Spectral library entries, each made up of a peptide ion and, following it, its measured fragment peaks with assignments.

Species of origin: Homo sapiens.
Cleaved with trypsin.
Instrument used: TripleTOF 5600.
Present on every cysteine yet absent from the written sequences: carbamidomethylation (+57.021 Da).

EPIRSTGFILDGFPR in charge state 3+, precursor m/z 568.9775
86.094[143] [L/I immonium]
88.038[40] [D immonium]
120.076[272]
127.044[37]
144.073[86]
172.066[145]
185.128[37]
205.094[35]
214.092[56]
215.088[40]
227.172[40]
233.153[36]
233.165[76]
255.143[178] [y2-17]
260.098[163]
261.157[47]
272.169[145] [y2]
274.115[41]
291.143[93]
298.209[40]
301.129[45]
302.111[107]
318.172[53]
319.140[948]
373.190[46]
387.202[108]
415.199[69]
419.237[91] [y3]
432.224[133]
476.241[230]
476.267[650] [y4]
482.759[35] [y8^2]
559.303[35]
574.258[35] [y5-17]
591.270[138]
591.292[543] [y5]
591.313[179]
607.338[37]
625.365[40]
660.344[37]
668.331[45]
704.345[143]
704.352[190]
704.381[999] [y6]
705.395[97]
714.381[40]
725.350[200]
766.415[48]
817.405[56]
817.436[494]
817.451[300] [y7]
817.471[768]
838.414[113]
838.448[56]
838.481[35]
951.511[41]
951.557[35]
964.508[82]
964.536[158] [y8]
964.568[56]
1021.568[143]
1031.509[56]
1031.542[127]
1031.589[36]
Est. probability: 0.99

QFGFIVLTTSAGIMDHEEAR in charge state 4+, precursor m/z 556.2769
84.042[222]
86.095[999] [L/I immonium]
120.079[450] [F immonium]
159.084[207]
171.075[190]
175.115[223]
215.135[222]
231.108[285]
246.155[344] [y2]
259.103[191]
262.135[190]
267.103[159]
330.058[223]
333.155[190] [b3]
352.156[170]
382.174[191]
434.214[254]
436.221[191]
438.257[167]
445.220[199]
459.114[159]
462.203[254]
463.204[271] [b4-17]
464.196[317]
465.249[254] [int FGFI]
472.251[159]
480.220[413] [b4]
495.265[230]
504.245[511] [y4]
505.236[206]
521.244[222]
538.250[208]
564.760[425] [y10^2]
565.331[167]
575.271[239]
575.305[395] [b5-18]
579.285[190]
593.310[461] [b5]
608.273[349] [y11^2]
616.332[160]
618.329[159]
626.326[254]
632.331[159]
641.294[676] [y5]
641.330[349]
658.806[412] [y12^2]
674.366[675] [b6-18]
691.305[254]
692.381[360] [b6]
702.414[159]
709.828[289]
747.859[159]
756.317[609] [y6]
756.355[190]
757.411[374]
765.866[160] [y14^2]
797.391[317]
887.345[320]
887.372[736] [y7]
1057.438[191]
1057.502[258]
1058.487[262]
1128.521[380] [y10]
1216.566[191]
Est. probability: 0.99